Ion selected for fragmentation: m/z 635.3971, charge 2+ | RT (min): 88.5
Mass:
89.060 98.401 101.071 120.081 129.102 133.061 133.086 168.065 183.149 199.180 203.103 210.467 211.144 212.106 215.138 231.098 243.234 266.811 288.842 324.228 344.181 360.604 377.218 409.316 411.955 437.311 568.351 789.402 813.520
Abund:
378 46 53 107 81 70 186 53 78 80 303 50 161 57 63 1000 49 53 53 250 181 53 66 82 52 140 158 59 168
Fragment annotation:
b2 231.10
a2 203.10
internal-ILP 324.23
b3 344.18
y7 813.52
internal-LP 211.14
internal-PLLIM 568.35
internal-ILPL 437.31
y1-H2O 129.10
internal-LP-CO 183.15
y3 377.22
Proposed sequence: TEILPLLIMVK
Probability: 90%
Competing matches: -
Formula: C60H108N12O15S; Mass error: +1.5 ppm; Stretches of unproven order: T1-E2, P5-I8, M9-K11

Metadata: The peptides result from digestion with trypsin. The fragmentation method was HCD, and the measurements were made on Q Exactive.